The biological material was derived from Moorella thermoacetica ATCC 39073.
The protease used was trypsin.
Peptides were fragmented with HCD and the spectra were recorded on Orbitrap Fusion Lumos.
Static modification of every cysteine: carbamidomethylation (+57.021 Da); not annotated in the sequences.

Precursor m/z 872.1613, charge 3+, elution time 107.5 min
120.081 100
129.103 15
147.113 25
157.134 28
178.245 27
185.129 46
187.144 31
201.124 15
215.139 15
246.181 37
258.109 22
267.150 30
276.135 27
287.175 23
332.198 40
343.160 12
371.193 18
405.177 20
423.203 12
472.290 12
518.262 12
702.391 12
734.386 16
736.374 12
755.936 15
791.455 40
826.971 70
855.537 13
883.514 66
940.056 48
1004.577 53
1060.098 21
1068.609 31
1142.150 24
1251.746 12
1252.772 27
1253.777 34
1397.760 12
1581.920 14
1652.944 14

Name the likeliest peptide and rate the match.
{"LAFFQELLAALEEQRPAVAATVVK": "confident, 99%"}

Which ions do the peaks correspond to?
120.081 [immonium F] | 129.103 [y_1-H2O] | 147.113 [y_1] | 157.134 [a_2] | 185.129 [b_2] | 201.124 [int TV] | 215.139 [y_4-NH3^2] | 246.181 [y_2] | 258.109 [int QE] | 276.135 [int FQ] | 332.198 [b_3] | 371.193 [int QEL] | 405.177 [int FQE] | 423.203 [int FFQ] | 518.262 [int FQEL] | 736.374 [b_6] | 755.936 [y_14^2] | 791.455 [y_15^2] | 826.971 [y_16^2] | 855.537 [y_9] | 883.514 [y_17^2] | 940.056 [y_18^2] | 1004.577 [y_19^2] | 1060.098 [y_20-NH3^2] | 1068.609 [y_20^2] | 1142.150 [y_21^2] | 1652.944 [y_16]